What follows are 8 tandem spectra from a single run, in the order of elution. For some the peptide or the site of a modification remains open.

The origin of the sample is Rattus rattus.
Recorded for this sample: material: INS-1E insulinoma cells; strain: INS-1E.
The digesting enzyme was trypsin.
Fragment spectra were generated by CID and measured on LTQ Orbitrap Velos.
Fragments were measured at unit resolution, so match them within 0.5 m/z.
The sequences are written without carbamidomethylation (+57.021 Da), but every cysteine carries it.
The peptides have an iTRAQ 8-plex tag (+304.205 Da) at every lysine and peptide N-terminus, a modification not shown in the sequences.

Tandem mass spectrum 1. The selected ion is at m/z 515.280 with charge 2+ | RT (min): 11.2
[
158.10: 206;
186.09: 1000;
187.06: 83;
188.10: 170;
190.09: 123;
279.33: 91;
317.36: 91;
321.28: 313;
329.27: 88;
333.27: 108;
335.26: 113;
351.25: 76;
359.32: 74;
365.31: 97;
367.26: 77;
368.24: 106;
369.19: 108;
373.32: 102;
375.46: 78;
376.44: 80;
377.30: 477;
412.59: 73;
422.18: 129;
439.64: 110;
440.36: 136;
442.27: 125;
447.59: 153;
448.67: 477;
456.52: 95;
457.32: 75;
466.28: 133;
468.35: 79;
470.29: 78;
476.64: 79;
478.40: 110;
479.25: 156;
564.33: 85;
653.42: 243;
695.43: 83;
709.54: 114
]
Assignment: no peptide assigned

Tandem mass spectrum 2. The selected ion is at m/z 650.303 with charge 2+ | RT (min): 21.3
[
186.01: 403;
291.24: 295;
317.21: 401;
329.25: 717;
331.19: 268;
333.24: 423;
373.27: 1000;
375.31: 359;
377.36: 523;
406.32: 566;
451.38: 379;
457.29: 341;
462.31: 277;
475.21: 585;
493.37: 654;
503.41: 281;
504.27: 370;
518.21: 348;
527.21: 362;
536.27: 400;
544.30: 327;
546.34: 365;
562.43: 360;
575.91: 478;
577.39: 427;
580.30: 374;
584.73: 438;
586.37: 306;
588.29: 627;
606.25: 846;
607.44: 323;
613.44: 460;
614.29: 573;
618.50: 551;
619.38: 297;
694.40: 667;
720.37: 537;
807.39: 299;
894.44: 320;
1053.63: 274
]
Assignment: TSSGGPDM[Oxidation]DL
Reliability: 0.75
Runners-up: something unlisted - 0.25
Annotation: {"b1": 406.32, "b2": 493.37, "b3-H2O": 562.43, "b3": 580.30, "y5": 606.25, "y5 iso1": 607.44, "b5": 694.40, "y7": 720.37, "y8": 807.39, "y9": 894.44, "b8": 1053.63}

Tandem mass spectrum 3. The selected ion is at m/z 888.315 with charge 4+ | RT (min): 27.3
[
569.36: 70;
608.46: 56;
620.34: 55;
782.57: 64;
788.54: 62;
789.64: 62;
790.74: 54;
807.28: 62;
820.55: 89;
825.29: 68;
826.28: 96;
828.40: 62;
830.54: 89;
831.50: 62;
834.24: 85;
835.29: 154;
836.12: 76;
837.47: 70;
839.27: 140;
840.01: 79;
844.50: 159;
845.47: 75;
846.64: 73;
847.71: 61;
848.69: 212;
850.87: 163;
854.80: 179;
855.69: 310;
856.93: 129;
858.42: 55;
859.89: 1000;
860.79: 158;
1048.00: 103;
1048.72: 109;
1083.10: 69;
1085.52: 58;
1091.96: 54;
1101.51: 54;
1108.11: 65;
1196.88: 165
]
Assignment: unknown

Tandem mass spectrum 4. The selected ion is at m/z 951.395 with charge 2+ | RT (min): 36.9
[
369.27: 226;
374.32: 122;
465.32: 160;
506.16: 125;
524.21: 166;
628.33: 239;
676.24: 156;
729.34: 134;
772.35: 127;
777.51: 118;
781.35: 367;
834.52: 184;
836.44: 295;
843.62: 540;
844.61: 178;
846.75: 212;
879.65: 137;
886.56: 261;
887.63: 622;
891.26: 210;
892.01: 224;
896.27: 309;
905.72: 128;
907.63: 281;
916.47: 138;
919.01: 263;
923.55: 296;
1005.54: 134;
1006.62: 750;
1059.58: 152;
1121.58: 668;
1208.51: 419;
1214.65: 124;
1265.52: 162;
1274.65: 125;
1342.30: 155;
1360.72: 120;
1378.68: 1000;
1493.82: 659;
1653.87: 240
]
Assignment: CYTNYDSGLDCET
Reliability: 0.99
Annotation: {"b1": 465.32, "y4-H2O": 506.16, "y4": 524.21, "b2": 628.33, "y6-H2O": 676.24, "b3": 729.34, "y7": 781.35, "b4": 843.62, "b4 iso1": 844.61, "y8": 896.27, "b5": 1006.62, "y9": 1059.58, "b6": 1121.58, "b7": 1208.51, "b8": 1265.52, "y11": 1274.65, "b9-H2O": 1360.72, "b9": 1378.68, "b10": 1493.82, "b11": 1653.87}

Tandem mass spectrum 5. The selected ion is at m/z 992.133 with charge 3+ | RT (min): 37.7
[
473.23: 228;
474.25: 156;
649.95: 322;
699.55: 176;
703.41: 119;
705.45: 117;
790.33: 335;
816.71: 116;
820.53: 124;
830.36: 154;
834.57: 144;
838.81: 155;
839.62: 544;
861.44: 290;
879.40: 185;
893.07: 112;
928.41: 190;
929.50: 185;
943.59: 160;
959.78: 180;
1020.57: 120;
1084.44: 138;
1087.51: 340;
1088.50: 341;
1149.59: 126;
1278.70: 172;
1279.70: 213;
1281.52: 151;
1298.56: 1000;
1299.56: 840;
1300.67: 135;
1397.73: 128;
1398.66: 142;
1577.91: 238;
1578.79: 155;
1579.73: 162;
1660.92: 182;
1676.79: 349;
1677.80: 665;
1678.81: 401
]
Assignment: SLSLEGEEENGQVPNPEASDDPNSR
Reliability: 0.99
Annotation: {"y4": 473.23, "y12++": 649.95, "y13++": 699.55, "y6": 703.41, "b4": 705.45, "y7": 790.33, "b5": 834.57, "b13++": 838.81, "y8": 861.44, "b7": 1020.57, "y10": 1087.51, "b8": 1149.59, "b9": 1278.70, "y12-NH3": 1281.52, "y12": 1298.56, "y12 iso1": 1299.56, "y13": 1397.73, "b12": 1577.91, "b12 iso1": 1578.79, "b13": 1676.79}

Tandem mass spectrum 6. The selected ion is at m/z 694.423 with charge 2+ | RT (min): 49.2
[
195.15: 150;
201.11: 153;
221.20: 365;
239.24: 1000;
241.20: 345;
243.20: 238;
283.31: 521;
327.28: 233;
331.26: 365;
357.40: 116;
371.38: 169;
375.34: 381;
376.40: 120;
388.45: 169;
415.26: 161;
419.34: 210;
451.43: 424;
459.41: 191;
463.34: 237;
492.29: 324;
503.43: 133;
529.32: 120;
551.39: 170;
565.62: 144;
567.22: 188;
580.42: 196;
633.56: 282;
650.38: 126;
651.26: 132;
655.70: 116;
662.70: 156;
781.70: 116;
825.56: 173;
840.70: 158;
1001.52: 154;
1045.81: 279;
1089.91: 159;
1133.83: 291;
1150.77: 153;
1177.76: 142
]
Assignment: unidentified

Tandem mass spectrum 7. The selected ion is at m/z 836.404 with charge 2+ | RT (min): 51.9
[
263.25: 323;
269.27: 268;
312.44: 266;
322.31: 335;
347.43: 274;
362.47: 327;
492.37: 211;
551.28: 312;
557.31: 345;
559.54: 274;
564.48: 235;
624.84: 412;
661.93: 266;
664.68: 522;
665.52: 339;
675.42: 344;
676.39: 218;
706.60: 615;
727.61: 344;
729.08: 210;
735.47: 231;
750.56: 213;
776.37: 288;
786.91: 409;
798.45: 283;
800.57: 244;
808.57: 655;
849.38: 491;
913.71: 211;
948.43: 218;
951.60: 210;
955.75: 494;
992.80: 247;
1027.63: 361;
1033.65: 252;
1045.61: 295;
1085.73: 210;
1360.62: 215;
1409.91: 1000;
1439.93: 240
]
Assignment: no peptide assigned

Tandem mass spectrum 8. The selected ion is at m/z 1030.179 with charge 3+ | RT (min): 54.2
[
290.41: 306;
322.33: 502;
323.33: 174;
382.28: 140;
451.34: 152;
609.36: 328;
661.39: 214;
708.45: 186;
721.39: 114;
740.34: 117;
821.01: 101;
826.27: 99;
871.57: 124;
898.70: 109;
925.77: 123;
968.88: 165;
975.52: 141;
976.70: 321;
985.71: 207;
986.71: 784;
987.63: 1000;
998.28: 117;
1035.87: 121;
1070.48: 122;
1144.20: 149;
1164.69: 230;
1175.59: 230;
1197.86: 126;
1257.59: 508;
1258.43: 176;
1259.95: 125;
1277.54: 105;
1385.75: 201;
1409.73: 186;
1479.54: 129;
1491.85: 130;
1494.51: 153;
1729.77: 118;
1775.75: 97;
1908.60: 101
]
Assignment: none found